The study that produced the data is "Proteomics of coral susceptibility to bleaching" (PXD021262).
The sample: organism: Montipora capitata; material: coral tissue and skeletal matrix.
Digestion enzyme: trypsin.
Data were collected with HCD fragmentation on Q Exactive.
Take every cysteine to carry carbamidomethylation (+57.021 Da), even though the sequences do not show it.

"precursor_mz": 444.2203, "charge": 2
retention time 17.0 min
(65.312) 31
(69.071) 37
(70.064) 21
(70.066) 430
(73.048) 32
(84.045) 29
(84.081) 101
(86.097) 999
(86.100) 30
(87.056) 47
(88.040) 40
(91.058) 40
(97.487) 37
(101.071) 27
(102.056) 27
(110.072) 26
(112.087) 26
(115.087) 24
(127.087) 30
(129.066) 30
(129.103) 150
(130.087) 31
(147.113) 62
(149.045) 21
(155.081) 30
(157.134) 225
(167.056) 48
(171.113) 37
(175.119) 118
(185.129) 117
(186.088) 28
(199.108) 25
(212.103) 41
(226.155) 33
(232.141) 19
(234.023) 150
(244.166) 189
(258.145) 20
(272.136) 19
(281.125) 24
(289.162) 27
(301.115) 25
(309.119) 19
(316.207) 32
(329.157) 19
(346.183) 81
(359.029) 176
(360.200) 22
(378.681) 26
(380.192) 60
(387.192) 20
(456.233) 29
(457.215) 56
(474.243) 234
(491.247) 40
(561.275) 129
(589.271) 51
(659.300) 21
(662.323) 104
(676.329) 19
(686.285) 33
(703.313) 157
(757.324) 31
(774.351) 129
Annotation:
  84.045 Q-NH3 immonium
  86.097 L/I immonium
  87.056 N immonium
  88.040 D immonium
  101.071 Q immonium
  112.087 R-NH3 immonium
  157.134 a2
  175.119 y1
  185.129 b2
  186.088 int(AN)
  272.136 y2-NH3
  289.162 y2
  301.115 int(AND)
  329.157 y3-NH3
  346.183 y3
  456.233 y4-H2O
  457.215 y4-NH3
  474.243 y4
  589.271 y5
  686.285 y6-NH3
  703.313 y6
  757.324 y7-NH3
  774.351 y7
Top candidate: IANDQGNR
Est. probability: 99%
Elemental formula: C34H58N14O14; Backbone bonds with an ion: 7 of 7; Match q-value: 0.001; Measured neutral mass: 886.426 Da; Stretches of unproven order: none